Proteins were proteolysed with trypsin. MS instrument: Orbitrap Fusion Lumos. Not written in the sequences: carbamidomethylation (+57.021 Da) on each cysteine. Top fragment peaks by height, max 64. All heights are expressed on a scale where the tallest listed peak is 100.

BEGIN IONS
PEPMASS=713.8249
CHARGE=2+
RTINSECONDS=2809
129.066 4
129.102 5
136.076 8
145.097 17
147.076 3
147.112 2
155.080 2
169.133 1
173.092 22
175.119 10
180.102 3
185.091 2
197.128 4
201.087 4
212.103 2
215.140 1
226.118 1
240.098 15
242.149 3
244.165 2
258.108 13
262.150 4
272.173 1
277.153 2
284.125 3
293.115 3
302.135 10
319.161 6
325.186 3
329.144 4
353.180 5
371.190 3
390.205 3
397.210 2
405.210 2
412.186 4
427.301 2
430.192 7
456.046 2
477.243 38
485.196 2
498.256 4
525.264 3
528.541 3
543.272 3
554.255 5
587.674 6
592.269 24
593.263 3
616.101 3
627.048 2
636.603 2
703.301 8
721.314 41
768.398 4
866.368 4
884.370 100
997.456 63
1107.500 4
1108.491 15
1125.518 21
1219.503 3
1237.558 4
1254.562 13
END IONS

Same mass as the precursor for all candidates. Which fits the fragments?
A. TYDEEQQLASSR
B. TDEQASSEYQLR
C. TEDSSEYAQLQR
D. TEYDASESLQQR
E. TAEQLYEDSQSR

E
How many b and y ions does each candidate match? 2 for A, 2 for B, 1 for C, 1 for D and 14 for E.

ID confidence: 99%
Explained peaks: imm. Y 136.076, a2 145.097, b2-H2O 155.080, b2 173.092, y1 175.119, internal-AE 201.087, internal-EQ-H2O 240.098, internal-QL 242.149, internal-EQ 258.108, y2 262.150, internal-LY 277.153, b3-H2O 284.125, internal-YE 293.115, b3 302.135, internal-AEQ 329.144, internal-EQL-H2O 353.180, internal-EQL 371.190, y3 390.205, internal-QLY 405.210, b4-H2O 412.186, b4 430.192, y4 477.243, b5-H2O 525.264, b5 543.272, y9-H2O++ 554.255, y5 592.269, y6-H2O 703.301, y6 721.314, y7-H2O 866.368, y7 884.370, y8 997.456, y9-H2O 1107.500, y9-NH3 1108.491, y9 1125.518, y10 1254.562